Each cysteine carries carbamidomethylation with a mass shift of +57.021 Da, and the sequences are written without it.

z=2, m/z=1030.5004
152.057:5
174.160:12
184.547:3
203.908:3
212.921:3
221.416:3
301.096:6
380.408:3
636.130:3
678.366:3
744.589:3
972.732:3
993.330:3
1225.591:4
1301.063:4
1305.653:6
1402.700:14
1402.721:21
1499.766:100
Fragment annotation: 1305.653 y11, 1402.721 y12, 1499.766 y13
Proposed sequence: LECGTPPPAACELYIVNR (60%)
Observed mass: 2058.986 Da

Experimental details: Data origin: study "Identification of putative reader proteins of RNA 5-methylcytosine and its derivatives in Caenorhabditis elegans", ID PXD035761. Organism of origin: Caenorhabditis elegans. Sample details: material: whole worm lysate, RNA bait pulldown; time: gravid adult; medium: NGM plates with E. coli HB101. Cleavage enzyme: trypsin. The instrument in this experiment was Q Exactive. The software merged each recognised isotope cluster into one peak at charge 1.